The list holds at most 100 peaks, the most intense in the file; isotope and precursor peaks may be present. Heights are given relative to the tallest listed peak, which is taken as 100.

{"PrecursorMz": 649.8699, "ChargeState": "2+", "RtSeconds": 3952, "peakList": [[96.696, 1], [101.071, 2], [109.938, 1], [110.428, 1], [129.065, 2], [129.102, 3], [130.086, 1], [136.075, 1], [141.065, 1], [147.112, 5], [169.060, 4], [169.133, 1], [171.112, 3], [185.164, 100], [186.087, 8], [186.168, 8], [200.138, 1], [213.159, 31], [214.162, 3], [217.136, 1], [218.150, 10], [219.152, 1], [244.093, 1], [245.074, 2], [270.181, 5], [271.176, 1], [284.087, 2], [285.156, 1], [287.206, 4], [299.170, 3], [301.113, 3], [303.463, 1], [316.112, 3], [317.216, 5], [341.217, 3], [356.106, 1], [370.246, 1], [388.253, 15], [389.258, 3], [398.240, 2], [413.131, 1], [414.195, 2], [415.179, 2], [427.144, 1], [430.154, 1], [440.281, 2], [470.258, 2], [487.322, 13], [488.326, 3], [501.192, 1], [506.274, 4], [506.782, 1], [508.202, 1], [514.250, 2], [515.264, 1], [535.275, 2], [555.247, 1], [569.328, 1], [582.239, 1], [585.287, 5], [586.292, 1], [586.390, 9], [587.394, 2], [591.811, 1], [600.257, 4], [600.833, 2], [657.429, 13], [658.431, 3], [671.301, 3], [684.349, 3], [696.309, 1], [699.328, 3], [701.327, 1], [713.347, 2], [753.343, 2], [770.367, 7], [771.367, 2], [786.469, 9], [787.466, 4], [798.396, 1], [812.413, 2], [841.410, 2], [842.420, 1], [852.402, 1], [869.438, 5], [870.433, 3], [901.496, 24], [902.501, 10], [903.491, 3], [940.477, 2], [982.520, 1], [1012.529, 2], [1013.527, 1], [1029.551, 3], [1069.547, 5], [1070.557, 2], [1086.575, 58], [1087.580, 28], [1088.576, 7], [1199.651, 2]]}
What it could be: {"VIGQDEAVVAVAK": "firm, 99%"}
Modifications: none
Chemical formula: C57H99N15O19
Bonds covered: 12 of 12
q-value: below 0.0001
Measured neutral mass: 1297.725 Da
Order not shown by the fragments: none
Explained peaks: immonium Q = 101.071, y1-18 = 129.102, y1-17 = 130.086, y1 = 147.112, internal IG = 171.112, a2 = 185.164, internal GQ = 186.087, a2 iso1 = 186.168, y2-18 = 200.138, b2 = 213.159, b2 iso1 = 214.162, y2 = 218.150, y2 iso1 = 219.152, internal QD = 244.093, internal DE = 245.074, b3 = 270.181, internal IGQ = 299.170, internal GQD = 301.113, internal DEA = 316.112, y3 = 317.216, internal AVVA = 341.217, y4-18 = 370.246, y4 = 388.253, y4 iso1 = 389.258, b4 = 398.240, internal IGQD = 414.195, internal DEAV = 415.179, internal GQDE = 430.154, y5 = 487.322, y5 iso1 = 488.326, y10-18(2+) = 506.274, y11-17(2+) = 535.275, y6 = 586.390, y6 iso1 = 587.394, y7 = 657.429, y7 iso1 = 658.431, b7 = 713.347, y8 = 786.469, y8 iso1 = 787.466, b8 = 812.413, y9 = 901.496, y9 iso1 = 902.501, b10 = 982.520, y10-17 = 1012.529, y10-17 iso1 = 1013.527, y10 = 1029.551, y11-17 = 1069.547, y11-17 iso1 = 1070.557, y11 = 1086.575, y11 iso1 = 1087.580, y11 iso2 = 1088.576, y12 = 1199.651

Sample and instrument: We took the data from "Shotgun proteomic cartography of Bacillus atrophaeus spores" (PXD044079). Biological source: Bacillus atrophaeus ATCC 9372. enzyme=trypsin. Run on Q Exactive HF.